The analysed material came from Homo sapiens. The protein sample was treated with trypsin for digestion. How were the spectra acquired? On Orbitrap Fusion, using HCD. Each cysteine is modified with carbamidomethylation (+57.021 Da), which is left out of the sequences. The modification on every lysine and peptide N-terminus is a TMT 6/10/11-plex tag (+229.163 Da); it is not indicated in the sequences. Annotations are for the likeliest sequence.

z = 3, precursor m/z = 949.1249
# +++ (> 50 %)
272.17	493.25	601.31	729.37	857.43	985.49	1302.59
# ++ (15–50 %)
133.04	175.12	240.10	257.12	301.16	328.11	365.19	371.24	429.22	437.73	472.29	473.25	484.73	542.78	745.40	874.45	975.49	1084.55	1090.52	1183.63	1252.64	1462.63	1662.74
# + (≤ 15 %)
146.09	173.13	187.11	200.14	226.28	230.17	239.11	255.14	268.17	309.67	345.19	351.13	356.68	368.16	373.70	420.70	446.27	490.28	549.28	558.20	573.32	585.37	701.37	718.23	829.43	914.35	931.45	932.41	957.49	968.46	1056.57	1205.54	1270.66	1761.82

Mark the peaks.
133.04: imm(C(cam)); 175.12: y1; 187.11: int VS; 230.17: whole tag; 255.14: y2-NH3; 257.12: int QQ; 272.17: y2; 328.11: int PDD; 345.19: b1; 371.24: y3; 472.29: y4; 473.25: b2; 558.20: int PDDTE; 573.32: a3; 585.37: y5; 601.31: b3; 701.37: a4; 718.23: int PDDTEC; 729.37: b4; 745.40: y6; 829.43: a5; 857.43: b5; 874.45: y7; 957.49: y8-H2O; 968.46: b6-NH3; 975.49: y8; 985.49: b6; 1056.57: a7; 1084.55: b7; 1090.52: y9; 1183.63: b8; 1205.54: y10; 1252.64: b9-H2O; 1270.66: b9; 1302.59: y11; 1462.63: y12; 1662.74: y14; 1761.82: y15

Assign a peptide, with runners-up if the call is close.
DQQQQQVVSLCPDDTECLTVPR [99%]

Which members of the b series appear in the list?
b1, b2, b3, b4, b5, b6, b7, b8 and b9.

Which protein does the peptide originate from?
E3 ubiquitin-protein ligase SMURF2 (SMURF2, Q9HAU4), residues 346 to 367.

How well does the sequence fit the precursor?
Taking 949.1268 as the calculated m/z, the error equals -2.0 ppm.

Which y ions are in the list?
y1, y2, y3, y4, y5, y6, y7, y8, y9, y10, y11, y12, y14 and y15.